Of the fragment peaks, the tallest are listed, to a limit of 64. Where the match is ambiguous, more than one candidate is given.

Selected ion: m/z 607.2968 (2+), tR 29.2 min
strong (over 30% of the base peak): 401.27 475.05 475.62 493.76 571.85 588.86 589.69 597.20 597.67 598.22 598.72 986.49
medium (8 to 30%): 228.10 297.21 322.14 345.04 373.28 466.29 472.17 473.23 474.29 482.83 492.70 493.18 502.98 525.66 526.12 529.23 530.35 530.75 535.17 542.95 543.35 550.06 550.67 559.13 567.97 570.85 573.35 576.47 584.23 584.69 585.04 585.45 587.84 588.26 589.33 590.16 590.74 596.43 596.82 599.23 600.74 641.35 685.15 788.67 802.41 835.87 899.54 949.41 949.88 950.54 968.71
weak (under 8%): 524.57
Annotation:
401.27  y3 +PER
529.23  y4 +K
373.28  y6^2 +SE
802.41  y7 +G
949.41  y8 +F
475.62  y8^2
685.15  b6
641.35  y5-17
598.22  precursor-18^2
Candidate: YTFGSEKPER - 0.99
Chemical formula: C54H80N14O18; Mass error: +1.3 ppm; Bonds covered: 5 of 9; Neutral mass: 1212.579 Da

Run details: Sample source (organism): Arabidopsis thaliana. The study searches for proteins interacting with ARGONAUTE 1 (AGO1) in Arabidopsis seedlings grown under copper deficiency or copper sufficiency. Twin-Strep-tagged AGO1 complexes from independent transgenic lines were affinity purified and identified by tandem MS, with a TST-GFP line as a control for nonspecific binding. Seedlings grown 12 days on Cu-sufficient or Cu-deficient plates; TST-AGO1 complexes purified on Strep-Tactin XT; short SDS-PAGE, in-gel trypsin digestion, C18 desalting; nanoLC C18 60 min gradient, Orbitrap Fusion positive DDA Top50 with CID ion-trap MS/MS. Sample details: strain: Col-0; material: seedlings; time: 12 days growth; extract: Strep-Tactin affinity purification of TST-AGO1 complexes. The enzyme used for digestion was trypsin. Instrument: Orbitrap Fusion, CID. MS2 resolution: low (0.5 m/z tolerance).